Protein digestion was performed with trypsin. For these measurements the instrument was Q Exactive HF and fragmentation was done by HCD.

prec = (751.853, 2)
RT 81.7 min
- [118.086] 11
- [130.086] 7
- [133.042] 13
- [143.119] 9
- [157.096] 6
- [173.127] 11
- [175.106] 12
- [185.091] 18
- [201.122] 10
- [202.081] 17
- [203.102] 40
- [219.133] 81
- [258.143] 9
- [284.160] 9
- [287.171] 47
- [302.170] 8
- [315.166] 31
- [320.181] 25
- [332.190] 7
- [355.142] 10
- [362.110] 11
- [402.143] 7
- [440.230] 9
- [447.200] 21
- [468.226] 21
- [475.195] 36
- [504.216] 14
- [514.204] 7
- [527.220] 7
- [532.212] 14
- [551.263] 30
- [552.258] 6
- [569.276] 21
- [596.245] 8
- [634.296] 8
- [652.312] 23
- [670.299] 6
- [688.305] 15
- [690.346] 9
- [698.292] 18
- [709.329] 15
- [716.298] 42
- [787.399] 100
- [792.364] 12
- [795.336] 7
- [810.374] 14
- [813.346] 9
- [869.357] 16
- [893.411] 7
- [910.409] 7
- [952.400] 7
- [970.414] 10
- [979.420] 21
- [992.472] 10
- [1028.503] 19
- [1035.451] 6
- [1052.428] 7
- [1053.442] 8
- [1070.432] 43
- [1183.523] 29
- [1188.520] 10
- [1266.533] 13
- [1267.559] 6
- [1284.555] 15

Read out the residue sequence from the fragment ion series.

The precursor m/z of 751.853 at charge 2+ translates to a neutral mass of 1501.691 Da.

Start at 19.018 (water plus a proton) and follow the y series from the C-terminus:
y1 118.086: +99.068 = V
y2 219.133: +101.047 = T
y3 320.181: +101.048 = T
y(n) 690.346: +370.165 = an unassigned stretch
y(n) 787.399: +97.053 = P
y(n) 1028.503: +241.104 = an unassigned stretch
y(n) 1188.520: +160.017 = C(+57.02)
Last y ion to MH+: 314.18 = a gap (could be K + W, in either order)

b ladder as read from the N-terminus, with a proton (1.007) as the base:
b(n) 202.081: +201.074 = a gap (could be N + S, in either order)
b(n) 315.166: +113.085 = L/I
b(n) 475.195: +160.029 = C(+57.02)
b(n) 532.212: +57.017 = G
b(n) 716.298: +184.086 = a gap (could be P + S, in either order)
b(n) 813.346: +97.048 = P
b(n) 910.409: +97.063 = P
b(n) 1070.432: +160.023 = C(+57.02)
b(n) 1183.523: +113.091 = L/I
b(n) 1284.555: +101.032 = T
MH+ minus water minus the last b ion: 200.13 = a gap (could be L/I + S, or T + V, in either order)

Together the steps give [201.074]LC[+57.0215]G[184.086]PPC[+57.0215]LTTV, with each open stretch written as its mass. Mass does not tell L from I, so L stands for either.

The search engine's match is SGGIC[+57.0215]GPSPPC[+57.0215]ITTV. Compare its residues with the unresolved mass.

201.074 = SGG (calculated 201.075)
184.086 = PS (calculated 184.085)
Total: 1501.691 Da calculated, 1501.691 Da from the precursor.

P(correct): 99%
Assigned peaks: 787.399 = y7, 219.133 = y2, 287.171 = a4, 1070.432 = b11, 716.298 = b8, 203.102 = TT internal, 475.195 = b5, 315.166 = b4, 1183.523 = b12, 320.181 = y3, 652.312 = PSPPC[+57.0215]I internal, 569.276 = PPC[+57.0215]IT internal, 447.200 = a5, 468.226 = PPC[+57.0215]I internal, 1028.503 = y10, 698.292 = b8-H2O, 185.091 = PS internal, 202.081 = b3, 688.305 = a8, 1284.555 = b13, 532.212 = b6, 133.042 = imm. C(cam), 175.106 = TT-CO internal, 118.086 = y1, 355.142 = PPC[+57.0215] internal, 201.122 = y2-H2O, 1188.520 = y11, 690.346 = y6, 813.346 = b9, 302.170 = y3-H2O, 514.204 = b6-H2O, 1052.428 = b11-H2O, 910.409 = b10, 402.143 = C[+57.0215]GPS internal, 795.336 = b9-H2O, 157.096 = PS-CO internal